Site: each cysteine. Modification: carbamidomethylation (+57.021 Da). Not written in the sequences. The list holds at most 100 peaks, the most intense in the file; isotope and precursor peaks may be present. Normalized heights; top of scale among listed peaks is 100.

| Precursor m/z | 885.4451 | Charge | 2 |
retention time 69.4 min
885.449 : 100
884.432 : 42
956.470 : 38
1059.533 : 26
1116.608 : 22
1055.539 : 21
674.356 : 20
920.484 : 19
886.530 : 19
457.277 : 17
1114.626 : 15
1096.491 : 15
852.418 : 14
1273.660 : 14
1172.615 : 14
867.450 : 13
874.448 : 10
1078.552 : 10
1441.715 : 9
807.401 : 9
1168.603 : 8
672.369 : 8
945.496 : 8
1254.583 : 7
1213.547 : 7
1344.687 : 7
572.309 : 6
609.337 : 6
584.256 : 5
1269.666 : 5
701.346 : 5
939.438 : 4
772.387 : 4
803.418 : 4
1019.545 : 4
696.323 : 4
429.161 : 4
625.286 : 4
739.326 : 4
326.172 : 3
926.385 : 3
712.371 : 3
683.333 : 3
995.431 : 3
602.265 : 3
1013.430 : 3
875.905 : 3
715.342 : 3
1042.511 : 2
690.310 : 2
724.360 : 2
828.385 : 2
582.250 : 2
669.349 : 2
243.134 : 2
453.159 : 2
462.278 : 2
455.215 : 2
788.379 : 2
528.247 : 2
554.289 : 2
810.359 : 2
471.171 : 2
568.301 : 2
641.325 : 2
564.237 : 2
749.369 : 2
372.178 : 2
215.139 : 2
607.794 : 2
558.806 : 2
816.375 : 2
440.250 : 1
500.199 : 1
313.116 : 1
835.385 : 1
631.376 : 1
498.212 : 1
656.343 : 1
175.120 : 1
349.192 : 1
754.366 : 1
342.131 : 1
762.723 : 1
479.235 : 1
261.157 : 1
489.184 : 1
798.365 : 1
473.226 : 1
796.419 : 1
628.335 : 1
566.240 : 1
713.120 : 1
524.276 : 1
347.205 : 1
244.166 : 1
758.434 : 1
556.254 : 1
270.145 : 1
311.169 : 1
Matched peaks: 261.157 = y2 +NK; 457.277 = y4 +PV; 572.309 = y5 +D; 701.346 = y6 +E; 788.379 = y7 +S; 956.470 = y9 +AP; 1055.539 = y10 +V; 1269.666 = y12 +TL; 243.134 = b2 +IE; 372.178 = b3 +E; 602.265 = b5 +ET; 715.342 = b6 +L; 440.250 = y4-NH3; 554.289 = y5-H2O; 683.333 = y6-H2O; 939.438 = y9-NH3; 584.256 = b5-H2O; 796.419 = b7-H2O; 867.450 = b8-H2O; 215.139 = a2; 885.449 = p++; 311.169 = internal PVN; 342.131 = internal EDP; 429.161 = internal PSED; 473.226 = internal EETL; 489.184 = internal EEET; 625.286 = internal PSEDPV
Top candidate: IEEETLVAPSEDPVNK - near certain, 99%
Modified residues: none; Monoisotopic mass: 1768.8731 Da; Mass error: +1.5 ppm; Explained intensity: 38%; Bonds covered: 11 of 15; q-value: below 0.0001; Organism: Toxoplasma gondii; Observed mass: 1768.876 Da; Order not fixed by the main ion series: I1-E2, A8-P9, P13-V14, N15-K16

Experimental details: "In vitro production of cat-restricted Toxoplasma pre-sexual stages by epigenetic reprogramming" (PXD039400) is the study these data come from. The study covers Homo sapiens and Toxoplasma gondii RH. Experimental condition: strain: RH AP2XII-1 mAID / AP2XI-2 mAID; material: infected human foreskin fibroblast cells; genotype: AP2XII-1 and AP2XI-2 conditional double knockdown (auxin-inducible degron); treatment: indole-3-acetic acid (AP2 depletion); time: 48 h; medium: DMEM with 10% fetal bovine serum. Digestion enzyme: trypsin. Instrument used: Q Exactive HF.